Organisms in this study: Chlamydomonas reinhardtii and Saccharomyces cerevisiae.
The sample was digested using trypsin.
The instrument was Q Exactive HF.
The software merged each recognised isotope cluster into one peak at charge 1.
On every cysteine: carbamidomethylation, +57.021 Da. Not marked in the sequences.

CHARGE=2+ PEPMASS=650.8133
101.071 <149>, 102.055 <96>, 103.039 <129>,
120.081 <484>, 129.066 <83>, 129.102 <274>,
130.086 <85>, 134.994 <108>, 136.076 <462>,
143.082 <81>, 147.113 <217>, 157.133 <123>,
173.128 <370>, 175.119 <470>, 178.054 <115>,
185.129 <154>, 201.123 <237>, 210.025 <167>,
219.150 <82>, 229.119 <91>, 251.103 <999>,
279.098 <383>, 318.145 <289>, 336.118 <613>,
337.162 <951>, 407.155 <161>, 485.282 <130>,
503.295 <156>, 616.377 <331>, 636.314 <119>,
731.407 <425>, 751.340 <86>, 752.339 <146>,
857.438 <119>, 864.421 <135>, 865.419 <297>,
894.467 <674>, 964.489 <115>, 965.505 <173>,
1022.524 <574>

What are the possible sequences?
DYGAYDLTQVR
Reliability: firm
Not ruled out: none found

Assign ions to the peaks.
101.071	Imm-Q
129.066	internal GA
136.076	Imm-Y
175.119	y1+
201.123	internal DL-CO
229.119	internal DL
251.103	a2+
279.098	b2+
336.118	b3+
407.155	b4+
485.282	y4-H2O+
503.295	y4+
616.377	y5+
731.407	y6+
894.467	y7+
965.505	y8+
1022.524	y9+

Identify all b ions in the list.
b2, b3 and b4.